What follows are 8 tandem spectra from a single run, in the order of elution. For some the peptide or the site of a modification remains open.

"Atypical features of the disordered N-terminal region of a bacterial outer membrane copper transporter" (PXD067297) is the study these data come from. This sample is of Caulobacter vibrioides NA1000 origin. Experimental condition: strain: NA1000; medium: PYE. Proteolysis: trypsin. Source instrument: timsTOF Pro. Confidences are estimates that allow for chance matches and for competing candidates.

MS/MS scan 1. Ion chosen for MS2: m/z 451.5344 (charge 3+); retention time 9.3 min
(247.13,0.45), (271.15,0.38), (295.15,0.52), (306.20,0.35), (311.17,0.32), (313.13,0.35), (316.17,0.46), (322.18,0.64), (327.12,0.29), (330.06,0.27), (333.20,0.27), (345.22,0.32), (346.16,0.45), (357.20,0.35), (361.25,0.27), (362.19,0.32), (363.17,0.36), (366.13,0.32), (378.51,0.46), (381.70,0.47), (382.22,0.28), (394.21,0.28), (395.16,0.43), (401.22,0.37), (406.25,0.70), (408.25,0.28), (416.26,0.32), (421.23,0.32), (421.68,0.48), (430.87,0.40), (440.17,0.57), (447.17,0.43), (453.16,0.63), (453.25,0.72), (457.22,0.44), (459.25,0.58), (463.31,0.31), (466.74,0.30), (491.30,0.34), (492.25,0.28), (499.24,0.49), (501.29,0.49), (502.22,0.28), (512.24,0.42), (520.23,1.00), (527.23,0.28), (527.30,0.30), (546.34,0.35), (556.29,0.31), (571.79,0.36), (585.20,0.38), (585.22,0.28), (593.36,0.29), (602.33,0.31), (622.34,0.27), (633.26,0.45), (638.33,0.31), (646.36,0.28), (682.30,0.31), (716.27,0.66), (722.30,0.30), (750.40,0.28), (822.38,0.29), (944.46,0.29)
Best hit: MPPKPAM(ox)SGM(ox)HH, 0.50 / none of these, 0.50
Fragment assignments:
(247.13,0.45) (unassigned), (271.15,0.38) (unassigned), (295.15,0.52) (unassigned), (306.20,0.35) (unassigned), (311.17,0.32) (unassigned), (313.13,0.35) (unassigned), (316.17,0.46) (unassigned), (322.18,0.64) (unassigned), (327.12,0.29) (unassigned), (330.06,0.27) (unassigned), (333.20,0.27) (unassigned), (345.22,0.32) (unassigned), (346.16,0.45) (unassigned), (357.20,0.35) (unassigned), (361.25,0.27) (unassigned), (362.19,0.32) (unassigned), (363.17,0.36) (unassigned), (366.13,0.32) (y6 2+), (378.51,0.46) (unassigned), (381.70,0.47) (unassigned), (382.22,0.28) (unassigned), (394.21,0.28) (unassigned), (395.16,0.43) (unassigned), (401.22,0.37) (unassigned), (406.25,0.70) (unassigned), (408.25,0.28) (unassigned), (416.26,0.32) (unassigned), (421.23,0.32) (unassigned), (421.68,0.48) (unassigned), (430.87,0.40) (unassigned), (440.17,0.57) (y3), (447.17,0.43) (unassigned), (453.16,0.63) (unassigned), (453.25,0.72) (unassigned), (457.22,0.44) (b9 2+), (459.25,0.58) (unassigned), (463.31,0.31) (unassigned), (466.74,0.30) (unassigned), (491.30,0.34) (unassigned), (492.25,0.28) (unassigned), (499.24,0.49) (unassigned), (501.29,0.49) (unassigned), (502.22,0.28) (unassigned), (512.24,0.42) (unassigned), (520.23,1.00) (y5-CH4SO), (527.23,0.28) (unassigned), (527.30,0.30) (unassigned), (546.34,0.35) (unassigned), (556.29,0.31) (unassigned), (571.79,0.36) (unassigned), (585.20,0.38) (unassigned), (585.22,0.28) (unassigned), (593.36,0.29) (unassigned), (602.33,0.31) (unassigned), (622.34,0.27) (b6), (633.26,0.45) (unassigned), (638.33,0.31) (unassigned), (646.36,0.28) (unassigned), (682.30,0.31) (unassigned), (716.27,0.66) (unassigned), (722.30,0.30) (unassigned), (750.40,0.28) (unassigned), (822.38,0.29) (unassigned), (944.46,0.29) (unassigned)

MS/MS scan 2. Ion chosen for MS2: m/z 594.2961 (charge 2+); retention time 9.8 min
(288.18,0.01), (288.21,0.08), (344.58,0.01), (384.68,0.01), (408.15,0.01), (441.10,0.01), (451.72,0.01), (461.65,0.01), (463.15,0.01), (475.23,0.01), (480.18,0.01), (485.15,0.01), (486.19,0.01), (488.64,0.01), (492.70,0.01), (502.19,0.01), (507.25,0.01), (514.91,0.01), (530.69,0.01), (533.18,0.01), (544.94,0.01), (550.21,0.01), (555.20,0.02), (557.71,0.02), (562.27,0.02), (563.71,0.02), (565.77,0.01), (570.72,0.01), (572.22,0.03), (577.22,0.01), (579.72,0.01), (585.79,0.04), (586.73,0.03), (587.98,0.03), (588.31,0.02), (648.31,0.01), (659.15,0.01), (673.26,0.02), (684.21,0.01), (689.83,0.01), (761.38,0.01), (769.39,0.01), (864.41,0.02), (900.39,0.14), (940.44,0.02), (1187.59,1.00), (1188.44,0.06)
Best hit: ARYGAEHDIR, 0.85 / none of these, 0.15
PTMs: none | Calculated mass: 1186.5843 Da | Bonds covered: 3 of 9
Fragment assignments:
(288.18,0.01) (unassigned), (288.21,0.08) (y2), (344.58,0.01) (unassigned), (384.68,0.01) (b7-NH3 2+), (408.15,0.01) (unassigned), (441.10,0.01) (unassigned), (451.72,0.01) (unassigned), (461.65,0.01) (unassigned), (463.15,0.01) (unassigned), (475.23,0.01) (unassigned), (480.18,0.01) (unassigned), (485.15,0.01) (unassigned), (486.19,0.01) (unassigned), (488.64,0.01) (unassigned), (492.70,0.01) (unassigned), (502.19,0.01) (unassigned), (507.25,0.01) (b9 2+), (514.91,0.01) (unassigned), (530.69,0.01) (unassigned), (533.18,0.01) (unassigned), (544.94,0.01) (unassigned), (550.21,0.01) (unassigned), (555.20,0.02) (unassigned), (557.71,0.02) (unassigned), (562.27,0.02) (unassigned), (563.71,0.02) (unassigned), (565.77,0.01) (unassigned), (570.72,0.01) (unassigned), (572.22,0.03) (unassigned), (577.22,0.01) (unassigned), (579.72,0.01) (unassigned), (585.79,0.04) (precursor-NH3 2+), (586.73,0.03) (unassigned), (587.98,0.03) (unassigned), (588.31,0.02) (unassigned), (648.31,0.01) (b6), (659.15,0.01) (unassigned), (673.26,0.02) (unassigned), (684.21,0.01) (unassigned), (689.83,0.01) (unassigned), (761.38,0.01) (unassigned), (769.39,0.01) (unassigned), (864.41,0.02) (unassigned), (900.39,0.14) (b8), (940.44,0.02) (unassigned), (1187.59,1.00) (precursor), (1188.44,0.06) (unassigned)

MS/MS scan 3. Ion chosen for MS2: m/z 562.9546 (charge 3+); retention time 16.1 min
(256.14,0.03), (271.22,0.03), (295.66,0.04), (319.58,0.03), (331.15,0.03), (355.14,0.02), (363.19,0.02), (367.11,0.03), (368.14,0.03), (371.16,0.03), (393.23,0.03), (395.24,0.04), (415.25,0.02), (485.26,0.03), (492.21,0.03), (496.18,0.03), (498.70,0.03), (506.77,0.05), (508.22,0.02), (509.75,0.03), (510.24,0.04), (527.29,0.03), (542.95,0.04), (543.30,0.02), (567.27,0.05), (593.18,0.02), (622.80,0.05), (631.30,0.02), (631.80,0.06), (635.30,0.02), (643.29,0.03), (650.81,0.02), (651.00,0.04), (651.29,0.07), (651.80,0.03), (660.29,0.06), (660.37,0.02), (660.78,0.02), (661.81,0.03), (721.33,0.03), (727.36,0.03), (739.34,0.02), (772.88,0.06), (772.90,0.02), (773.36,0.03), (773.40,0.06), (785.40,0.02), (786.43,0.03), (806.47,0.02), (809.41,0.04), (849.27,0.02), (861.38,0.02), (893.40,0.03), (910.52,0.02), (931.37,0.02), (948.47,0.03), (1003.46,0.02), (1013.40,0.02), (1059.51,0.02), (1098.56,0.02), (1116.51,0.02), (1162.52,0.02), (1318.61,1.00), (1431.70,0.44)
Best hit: AALIGQNAASGRSEGER, 0.60 / AALLGQNAASGRSEGER, 0.30
Mass alone cannot separate the I and L versions.
Fragment assignments (first sequence):
(256.14,0.03) (unassigned), (271.22,0.03) (unassigned), (295.66,0.04) (unassigned), (319.58,0.03) (unassigned), (331.15,0.03) (unassigned), (355.14,0.02) (unassigned), (363.19,0.02) (unassigned), (367.11,0.03) (unassigned), (368.14,0.03) (unassigned), (371.16,0.03) (unassigned), (393.23,0.03) (unassigned), (395.24,0.04) (unassigned), (415.25,0.02) (unassigned), (485.26,0.03) (unassigned), (492.21,0.03) (unassigned), (496.18,0.03) (unassigned), (498.70,0.03) (unassigned), (506.77,0.05) (unassigned), (508.22,0.02) (unassigned), (509.75,0.03) (unassigned), (510.24,0.04) (unassigned), (527.29,0.03) (unassigned), (542.95,0.04) (unassigned), (543.30,0.02) (unassigned), (567.27,0.05) (y11 2+), (593.18,0.02) (unassigned), (622.80,0.05) (unassigned), (631.30,0.02) (y12 2+), (631.80,0.06) (unassigned), (635.30,0.02) (unassigned), (643.29,0.03) (unassigned), (650.81,0.02) (y13-H2O 2+), (651.00,0.04) (unassigned), (651.29,0.07) (unassigned), (651.80,0.03) (unassigned), (660.29,0.06) (unassigned), (660.37,0.02) (unassigned), (660.78,0.02) (unassigned), (661.81,0.03) (unassigned), (721.33,0.03) (unassigned), (727.36,0.03) (unassigned), (739.34,0.02) (unassigned), (772.88,0.06) (unassigned), (772.90,0.02) (unassigned), (773.36,0.03) (y7-NH3), (773.40,0.06) (unassigned), (785.40,0.02) (unassigned), (786.43,0.03) (unassigned), (806.47,0.02) (unassigned), (809.41,0.04) (unassigned), (849.27,0.02) (unassigned), (861.38,0.02) (unassigned), (893.40,0.03) (unassigned), (910.52,0.02) (unassigned), (931.37,0.02) (unassigned), (948.47,0.03) (unassigned), (1003.46,0.02) (unassigned), (1013.40,0.02) (unassigned), (1059.51,0.02) (unassigned), (1098.56,0.02) (unassigned), (1116.51,0.02) (y11-NH3), (1162.52,0.02) (unassigned), (1318.61,1.00) (y13), (1431.70,0.44) (y14)

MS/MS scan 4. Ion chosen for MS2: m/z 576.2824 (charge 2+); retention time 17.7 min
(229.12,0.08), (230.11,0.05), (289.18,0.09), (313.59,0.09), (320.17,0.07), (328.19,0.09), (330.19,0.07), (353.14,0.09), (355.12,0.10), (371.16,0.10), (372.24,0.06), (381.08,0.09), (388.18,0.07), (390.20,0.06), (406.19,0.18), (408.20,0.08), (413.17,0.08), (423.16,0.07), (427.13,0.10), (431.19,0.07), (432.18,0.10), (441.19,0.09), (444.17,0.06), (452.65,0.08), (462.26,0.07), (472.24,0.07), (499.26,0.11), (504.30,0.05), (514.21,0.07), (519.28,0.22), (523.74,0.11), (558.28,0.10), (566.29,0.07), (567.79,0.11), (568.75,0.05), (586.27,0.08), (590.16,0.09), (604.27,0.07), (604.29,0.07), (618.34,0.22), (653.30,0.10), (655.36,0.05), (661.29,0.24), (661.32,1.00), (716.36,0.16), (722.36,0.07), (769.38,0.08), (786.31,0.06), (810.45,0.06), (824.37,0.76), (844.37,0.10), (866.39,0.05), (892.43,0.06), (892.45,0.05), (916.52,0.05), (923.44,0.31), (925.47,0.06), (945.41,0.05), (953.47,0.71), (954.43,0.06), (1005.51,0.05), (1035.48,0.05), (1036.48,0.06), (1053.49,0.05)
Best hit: no reliable match

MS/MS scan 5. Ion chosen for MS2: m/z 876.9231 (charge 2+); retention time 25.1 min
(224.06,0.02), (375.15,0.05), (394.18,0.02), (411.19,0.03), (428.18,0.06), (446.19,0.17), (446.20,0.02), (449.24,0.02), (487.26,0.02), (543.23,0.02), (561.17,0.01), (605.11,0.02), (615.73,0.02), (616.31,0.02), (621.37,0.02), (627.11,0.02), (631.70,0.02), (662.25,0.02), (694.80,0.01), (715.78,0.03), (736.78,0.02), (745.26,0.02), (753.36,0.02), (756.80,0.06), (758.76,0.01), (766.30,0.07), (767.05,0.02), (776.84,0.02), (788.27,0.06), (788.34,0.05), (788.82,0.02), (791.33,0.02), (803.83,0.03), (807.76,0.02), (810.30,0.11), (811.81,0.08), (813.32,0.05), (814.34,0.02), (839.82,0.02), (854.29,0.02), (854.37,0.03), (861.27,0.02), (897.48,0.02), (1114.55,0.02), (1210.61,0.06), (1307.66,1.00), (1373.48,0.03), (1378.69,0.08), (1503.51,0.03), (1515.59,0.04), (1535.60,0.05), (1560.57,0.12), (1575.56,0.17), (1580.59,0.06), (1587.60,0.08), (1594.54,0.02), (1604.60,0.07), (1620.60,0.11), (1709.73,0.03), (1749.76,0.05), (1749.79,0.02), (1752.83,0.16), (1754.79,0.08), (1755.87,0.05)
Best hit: SDTAAPPSEPALENPTR, 0.90
PTMs: none | Calculated mass: 1751.8326 Da | Bonds covered: 6 of 16
Fragment assignments:
(224.06,0.02) (unassigned), (375.15,0.05) (b4), (394.18,0.02) (unassigned), (411.19,0.03) (int PPSE), (428.18,0.06) (b5-H2O), (446.19,0.17) (b5), (446.20,0.02) (unassigned), (449.24,0.02) (y8 2+), (487.26,0.02) (y4), (543.23,0.02) (b6), (561.17,0.01) (unassigned), (605.11,0.02) (unassigned), (615.73,0.02) (unassigned), (616.31,0.02) (y5), (621.37,0.02) (unassigned), (627.11,0.02) (unassigned), (631.70,0.02) (unassigned), (662.25,0.02) (unassigned), (694.80,0.01) (unassigned), (715.78,0.03) (unassigned), (736.78,0.02) (unassigned), (745.26,0.02) (unassigned), (753.36,0.02) (unassigned), (756.80,0.06) (unassigned), (758.76,0.01) (unassigned), (766.30,0.07) (unassigned), (767.05,0.02) (unassigned), (776.84,0.02) (unassigned), (788.27,0.06) (unassigned), (788.34,0.05) (unassigned), (788.82,0.02) (unassigned), (791.33,0.02) (unassigned), (803.83,0.03) (unassigned), (807.76,0.02) (unassigned), (810.30,0.11) (unassigned), (811.81,0.08) (unassigned), (813.32,0.05) (unassigned), (814.34,0.02) (unassigned), (839.82,0.02) (unassigned), (854.29,0.02) (unassigned), (854.37,0.03) (unassigned), (861.27,0.02) (unassigned), (897.48,0.02) (y8), (1114.55,0.02) (unassigned), (1210.61,0.06) (y11), (1307.66,1.00) (y12), (1373.48,0.03) (unassigned), (1378.69,0.08) (y13), (1503.51,0.03) (unassigned), (1515.59,0.04) (unassigned), (1535.60,0.05) (unassigned), (1560.57,0.12) (unassigned), (1575.56,0.17) (unassigned), (1580.59,0.06) (unassigned), (1587.60,0.08) (unassigned), (1594.54,0.02) (unassigned), (1604.60,0.07) (unassigned), (1620.60,0.11) (unassigned), (1709.73,0.03) (unassigned), (1749.76,0.05) (unassigned), (1749.79,0.02) (unassigned), (1752.83,0.16) (precursor), (1754.79,0.08) (unassigned), (1755.87,0.05) (unassigned)

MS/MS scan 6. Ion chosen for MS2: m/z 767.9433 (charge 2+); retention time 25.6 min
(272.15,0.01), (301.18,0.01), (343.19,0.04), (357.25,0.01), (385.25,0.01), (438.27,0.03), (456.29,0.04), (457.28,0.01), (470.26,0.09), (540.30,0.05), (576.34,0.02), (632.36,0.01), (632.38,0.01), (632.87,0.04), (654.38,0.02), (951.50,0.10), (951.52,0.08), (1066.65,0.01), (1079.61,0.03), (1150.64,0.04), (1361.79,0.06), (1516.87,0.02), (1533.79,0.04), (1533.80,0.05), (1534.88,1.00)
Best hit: ATVIAKPEAIAPEPK, 0.90
PTMs: none | Calculated mass: 1533.8766 Da | Bonds covered: 6 of 14
Fragment assignments:
(272.15,0.01) (unassigned), (301.18,0.01) (unassigned), (343.19,0.04) (unassigned), (357.25,0.01) (unassigned), (385.25,0.01) (unassigned), (438.27,0.03) (b5-H2O), (456.29,0.04) (b5), (457.28,0.01) (unassigned), (470.26,0.09) (y4), (540.30,0.05) (y10 2+), (576.34,0.02) (unassigned), (632.36,0.01) (unassigned), (632.38,0.01) (y12 2+), (632.87,0.04) (unassigned), (654.38,0.02) (y6), (951.50,0.10) (unassigned), (951.52,0.08) (y9), (1066.65,0.01) (unassigned), (1079.61,0.03) (y10), (1150.64,0.04) (y11), (1361.79,0.06) (unassigned), (1516.87,0.02) (unassigned), (1533.79,0.04) (unassigned), (1533.80,0.05) (unassigned), (1534.88,1.00) (precursor)

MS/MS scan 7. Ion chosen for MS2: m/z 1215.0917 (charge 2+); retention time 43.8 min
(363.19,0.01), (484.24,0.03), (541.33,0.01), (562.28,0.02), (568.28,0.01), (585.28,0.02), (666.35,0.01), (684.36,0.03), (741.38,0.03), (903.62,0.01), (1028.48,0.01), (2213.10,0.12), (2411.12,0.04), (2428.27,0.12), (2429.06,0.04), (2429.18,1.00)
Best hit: SEPAVTVGGPFELVDQNGAPTSEK, 0.90
PTMs: none | Calculated mass: 2428.1758 Da | Bonds covered: 6 of 23
Fragment assignments:
(363.19,0.01) (y3), (484.24,0.03) (b5), (541.33,0.01) (unassigned), (562.28,0.02) (unassigned), (568.28,0.01) (unassigned), (585.28,0.02) (b6), (666.35,0.01) (b7-H2O), (684.36,0.03) (b7), (741.38,0.03) (b8), (903.62,0.01) (unassigned), (1028.48,0.01) (unassigned), (2213.10,0.12) (y22), (2411.12,0.04) (unassigned), (2428.27,0.12) (unassigned), (2429.06,0.04) (unassigned), (2429.18,1.00) (precursor)

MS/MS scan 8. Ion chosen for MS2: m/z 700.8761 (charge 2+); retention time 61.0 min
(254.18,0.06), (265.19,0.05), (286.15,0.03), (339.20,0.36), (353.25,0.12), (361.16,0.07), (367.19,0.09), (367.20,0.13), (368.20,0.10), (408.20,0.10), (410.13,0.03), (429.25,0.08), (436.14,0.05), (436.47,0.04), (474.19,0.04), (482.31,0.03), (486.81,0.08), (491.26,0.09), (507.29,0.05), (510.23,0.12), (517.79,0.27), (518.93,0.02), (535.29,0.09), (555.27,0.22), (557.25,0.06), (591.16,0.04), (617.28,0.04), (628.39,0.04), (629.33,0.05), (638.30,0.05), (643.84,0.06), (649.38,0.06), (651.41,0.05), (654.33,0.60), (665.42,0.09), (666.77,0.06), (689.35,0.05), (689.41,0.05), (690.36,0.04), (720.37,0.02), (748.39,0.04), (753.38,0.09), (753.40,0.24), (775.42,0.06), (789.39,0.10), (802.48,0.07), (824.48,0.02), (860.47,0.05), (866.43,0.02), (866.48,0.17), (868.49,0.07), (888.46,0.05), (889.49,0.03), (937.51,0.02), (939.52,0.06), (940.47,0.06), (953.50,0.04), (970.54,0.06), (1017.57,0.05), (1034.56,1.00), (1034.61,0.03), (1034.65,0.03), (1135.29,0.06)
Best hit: (pyro)-QVGVPALVVFM(ox)NK, 0.90
PTMs: cyclisation to pyroglutamate on the N-terminus and oxidation on M11 | Calculated mass: 1399.7534 Da | Bonds covered: 7 of 12
Fragment assignments:
(254.18,0.06) (unassigned), (265.19,0.05) (unassigned), (286.15,0.03) (unassigned), (339.20,0.36) (unassigned), (353.25,0.12) (unassigned), (361.16,0.07) (unassigned), (367.19,0.09) (unassigned), (367.20,0.13) (b4), (368.20,0.10) (unassigned), (408.20,0.10) (y3), (410.13,0.03) (unassigned), (429.25,0.08) (unassigned), (436.14,0.05) (unassigned), (436.47,0.04) (unassigned), (474.19,0.04) (unassigned), (482.31,0.03) (unassigned), (486.81,0.08) (unassigned), (491.26,0.09) (y4-CH4SO), (507.29,0.05) (unassigned), (510.23,0.12) (unassigned), (517.79,0.27) (y9 2+), (518.93,0.02) (unassigned), (535.29,0.09) (b6), (555.27,0.22) (y4), (557.25,0.06) (unassigned), (591.16,0.04) (unassigned), (617.28,0.04) (unassigned), (628.39,0.04) (unassigned), (629.33,0.05) (unassigned), (638.30,0.05) (unassigned), (643.84,0.06) (unassigned), (649.38,0.06) (unassigned), (651.41,0.05) (unassigned), (654.33,0.60) (y5), (665.42,0.09) (unassigned), (666.77,0.06) (unassigned), (689.35,0.05) (unassigned), (689.41,0.05) (unassigned), (690.36,0.04) (unassigned), (720.37,0.02) (unassigned), (748.39,0.04) (unassigned), (753.38,0.09) (unassigned), (753.40,0.24) (y6), (775.42,0.06) (unassigned), (789.39,0.10) (unassigned), (802.48,0.07) (y7-CH4SO), (824.48,0.02) (unassigned), (860.47,0.05) (unassigned), (866.43,0.02) (unassigned), (866.48,0.17) (y7), (868.49,0.07) (unassigned), (888.46,0.05) (unassigned), (889.49,0.03) (unassigned), (937.51,0.02) (y8), (939.52,0.06) (unassigned), (940.47,0.06) (unassigned), (953.50,0.04) (unassigned), (970.54,0.06) (unassigned), (1017.57,0.05) (unassigned), (1034.56,1.00) (y9), (1034.61,0.03) (unassigned), (1034.65,0.03) (unassigned), (1135.29,0.06) (unassigned)